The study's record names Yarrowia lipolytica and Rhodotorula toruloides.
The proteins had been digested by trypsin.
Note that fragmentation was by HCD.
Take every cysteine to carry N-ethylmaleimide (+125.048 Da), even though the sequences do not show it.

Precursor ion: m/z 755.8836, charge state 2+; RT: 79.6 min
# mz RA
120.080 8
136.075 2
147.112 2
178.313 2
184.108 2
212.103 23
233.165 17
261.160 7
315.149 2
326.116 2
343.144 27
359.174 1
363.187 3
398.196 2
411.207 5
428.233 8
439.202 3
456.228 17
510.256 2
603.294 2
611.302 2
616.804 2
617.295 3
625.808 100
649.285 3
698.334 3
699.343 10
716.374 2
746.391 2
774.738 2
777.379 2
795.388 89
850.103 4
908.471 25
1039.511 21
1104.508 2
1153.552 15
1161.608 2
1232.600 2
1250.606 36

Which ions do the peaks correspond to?
mz,ion
147.112,y1
363.187,y3
510.256,y4
611.302,y5
698.334,y6
795.388,y7
398.196,y7++
908.471,y8
1039.511,y9
1153.552,y10
1250.606,y11
625.808,y11++
699.343,y12++
261.160,b2
603.294,b5
716.374,b6
777.379,y7-H2O
616.804,y11-H2O++
617.295,y11-NH3++
1232.600,b11-NH3
233.165,a2
184.108,int PN-CO
212.103,int PN
343.144,int PNM
359.174,int NML
456.228,int PNML
649.285,int PSTFTD
120.080,Imm-F

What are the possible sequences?
LFPNMLPSTFTDK
P(correct): 99%
Lower-ranked matches: none

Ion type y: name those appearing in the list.
y1, y3, y4, y5, y6, y7, y8, y9, y10, y11 and y12.

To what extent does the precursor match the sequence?
Against the calculated m/z of 755.8842, the error is -0.7 ppm.